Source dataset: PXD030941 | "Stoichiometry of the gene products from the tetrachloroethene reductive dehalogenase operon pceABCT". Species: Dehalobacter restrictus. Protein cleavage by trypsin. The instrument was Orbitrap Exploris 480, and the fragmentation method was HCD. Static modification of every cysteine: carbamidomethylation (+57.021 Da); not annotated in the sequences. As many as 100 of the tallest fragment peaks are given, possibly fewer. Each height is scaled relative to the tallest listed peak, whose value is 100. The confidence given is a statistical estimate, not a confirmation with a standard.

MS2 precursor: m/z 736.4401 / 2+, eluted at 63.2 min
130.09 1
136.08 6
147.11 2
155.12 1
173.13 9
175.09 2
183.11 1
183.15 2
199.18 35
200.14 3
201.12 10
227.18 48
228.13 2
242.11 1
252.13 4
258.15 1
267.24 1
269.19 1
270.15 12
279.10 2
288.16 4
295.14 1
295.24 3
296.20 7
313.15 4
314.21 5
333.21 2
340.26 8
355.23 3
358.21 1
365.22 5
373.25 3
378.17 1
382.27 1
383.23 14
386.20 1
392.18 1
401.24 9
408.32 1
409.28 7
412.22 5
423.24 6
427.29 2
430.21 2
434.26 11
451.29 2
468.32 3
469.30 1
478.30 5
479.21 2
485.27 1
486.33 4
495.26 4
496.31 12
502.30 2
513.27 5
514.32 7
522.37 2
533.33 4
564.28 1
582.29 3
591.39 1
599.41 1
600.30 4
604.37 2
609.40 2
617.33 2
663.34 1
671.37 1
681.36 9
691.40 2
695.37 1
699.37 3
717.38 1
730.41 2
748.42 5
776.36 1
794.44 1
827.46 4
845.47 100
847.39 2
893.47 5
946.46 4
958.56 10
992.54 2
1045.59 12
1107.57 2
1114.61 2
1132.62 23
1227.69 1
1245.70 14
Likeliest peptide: ILLSSLPGSAVTSVK
Match probability: 99%
Formula: C66H118N16O21
Matched intensity: 76%
Taxon: Dehalobacter restrictus
Precursor neutral mass: 1470.866 Da
Stretches of unproven order: S13-V14
Matched peaks: 130.09 -> y1-NH3; 147.11 -> y1; 173.13 -> internal-LS-CO; 183.11 -> internal-LS-H2O; 199.18 -> a2; 201.12 -> internal-LS; 227.18 -> b2; 242.11 -> internal-PGS; 258.15 -> internal-SAV; 270.15 -> internal-LSS-H2O; 288.16 -> internal-LSS; 296.20 -> internal-LLS-H2O; 313.15 -> internal-PGSA; 314.21 -> internal-LLS; 333.21 -> y3; 340.26 -> b3; 401.24 -> internal-LLSS; 409.28 -> b4-H2O; 412.22 -> internal-PGSAV; 423.24 -> y9²⁺; 427.29 -> b4; 434.26 -> y4; 486.33 -> a5; 496.31 -> b5-H2O; 513.27 -> internal-PGSAVT; 514.32 -> b5; 533.33 -> y5; 604.37 -> y6; 609.40 -> b6-H2O; 691.40 -> y7; 730.41 -> y8-H2O; 748.42 -> y8; 827.46 -> y9-H2O; 845.47 -> y9; 958.56 -> y10; 1045.59 -> y11; 1114.61 -> y12-H2O; 1132.62 -> y12; 1227.69 -> y13-H2O; 1245.70 -> y13